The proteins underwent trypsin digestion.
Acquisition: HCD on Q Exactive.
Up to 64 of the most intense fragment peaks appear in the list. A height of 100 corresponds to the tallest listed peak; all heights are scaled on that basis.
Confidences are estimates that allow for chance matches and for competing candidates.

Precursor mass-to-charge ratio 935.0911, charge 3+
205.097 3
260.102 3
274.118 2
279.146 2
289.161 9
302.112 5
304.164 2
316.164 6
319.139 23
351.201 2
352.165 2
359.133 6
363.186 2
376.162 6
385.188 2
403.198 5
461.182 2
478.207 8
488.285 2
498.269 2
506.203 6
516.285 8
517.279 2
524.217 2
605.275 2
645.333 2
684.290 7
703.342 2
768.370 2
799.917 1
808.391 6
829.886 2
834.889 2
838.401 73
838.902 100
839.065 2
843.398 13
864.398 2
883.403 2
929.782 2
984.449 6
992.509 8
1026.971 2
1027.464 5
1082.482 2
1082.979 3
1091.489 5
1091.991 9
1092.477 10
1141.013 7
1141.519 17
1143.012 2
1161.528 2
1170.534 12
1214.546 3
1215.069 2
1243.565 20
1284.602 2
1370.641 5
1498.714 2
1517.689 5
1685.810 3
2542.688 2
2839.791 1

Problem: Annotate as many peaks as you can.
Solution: 289.161 = y_2 +NR, 403.198 = y_3 +N, 516.285 = y_4 +L, 645.333 = y_5 +E, 808.391 = y_6 +Y, 992.509 = y_8 +AI, 838.401 = y_14++, 1026.971 = y_17++ +FDD, 1091.489 = y_18++ +E, 1141.013 = y_19++ +V, 1214.546 = y_20++ +F, 319.139 = b_3 +NGF, 376.162 = b_4 +G, 829.886 = y_14-NH3++, 1082.482 = y_18-H2O++, 1082.979 = y_18-NH3++, 302.112 = b_3-NH3, 359.133 = b_4-NH3, 506.203 = b_5-NH3, 605.275 = b_6-NH3, 304.164 = internal GFV, 352.165 = internal FGF, 684.290 = internal PRDAED, 838.902 = y_14++ 13C, 1027.464 = y_17++ 13C, 1091.991 = y_18++ 13C, 1141.519 = y_19++ 13C

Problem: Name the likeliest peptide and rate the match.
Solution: NGFGFVEFDDPRDAEDAIYELNNR
Confidence: 0.99

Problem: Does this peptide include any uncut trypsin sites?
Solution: The sequence shows 1: after R12.

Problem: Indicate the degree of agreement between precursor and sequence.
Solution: The error is -0.2 ppm, given a calculated m/z of 935.0913.

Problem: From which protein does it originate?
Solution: RRM domain-containing protein (TRIADDRAFT_23659, B3RTL0, Trichoplax adhaerens), residues 35 to 58.